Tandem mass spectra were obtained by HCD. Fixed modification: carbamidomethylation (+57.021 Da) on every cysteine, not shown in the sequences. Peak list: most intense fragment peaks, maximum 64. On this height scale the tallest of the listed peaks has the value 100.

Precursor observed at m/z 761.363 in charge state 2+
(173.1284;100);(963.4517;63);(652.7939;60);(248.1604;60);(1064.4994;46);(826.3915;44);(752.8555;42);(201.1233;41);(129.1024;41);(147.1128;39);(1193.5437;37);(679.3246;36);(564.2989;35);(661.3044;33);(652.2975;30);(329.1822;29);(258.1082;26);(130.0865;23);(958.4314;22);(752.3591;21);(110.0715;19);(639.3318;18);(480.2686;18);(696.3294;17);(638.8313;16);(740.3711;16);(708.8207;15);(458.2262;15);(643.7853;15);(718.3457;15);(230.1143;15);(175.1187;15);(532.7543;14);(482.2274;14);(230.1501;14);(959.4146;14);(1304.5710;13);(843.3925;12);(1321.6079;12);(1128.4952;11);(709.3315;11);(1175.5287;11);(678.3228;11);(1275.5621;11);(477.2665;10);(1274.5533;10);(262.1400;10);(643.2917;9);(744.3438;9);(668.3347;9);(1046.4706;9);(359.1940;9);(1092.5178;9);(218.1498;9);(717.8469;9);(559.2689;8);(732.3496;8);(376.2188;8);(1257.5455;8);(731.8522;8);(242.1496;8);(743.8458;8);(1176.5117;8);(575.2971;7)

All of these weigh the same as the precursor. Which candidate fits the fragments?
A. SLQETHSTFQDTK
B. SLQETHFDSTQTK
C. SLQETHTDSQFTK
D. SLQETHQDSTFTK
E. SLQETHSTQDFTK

Answer B: SLQETHFDSTQTK. Ion matches (b and y): 17 for A, 23 for B, 17 for C, 17 for D and 17 for E.

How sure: firm
Peak assignments:
110.0715 Imm-H
129.1024 y1-H2O
130.0865 y1-NH3
147.1128 y1
173.1284 a2
201.1233 b2
230.1143 int(TQ)
230.1501 y2-H2O
242.1496 int(LQ)
248.1604 y2
258.1082 int(QE)
329.1822 b3
359.1940 y3-NH3
376.2188 y3
458.2262 b4
477.2665 y4
482.2274 y8^2+
532.7543 y9^2+
559.2689 b5
564.2989 y5
652.2975 y11-H2O^2+
652.7939 y11-NH3^2+
661.3044 y11^2+
668.3347 a6
678.3228 b6-H2O
679.3246 y6
696.3294 b6
709.3315 y12-NH3^2+
717.8469 y12^2+
718.3457 y12^2+ iso1
752.3591 precursor-H2O^2+
752.8555 precursor-NH3^2+
826.3915 y7
843.3925 b7
958.4314 b8
963.4517 y8
1064.4994 y9
1128.4952 b10-H2O
1175.5287 y10-H2O
1176.5117 y10-NH3
1193.5437 y10
1257.5455 b11-NH3
1274.5533 b11
1275.5621 b11 iso1
1304.5710 y11-NH3
1321.6079 y11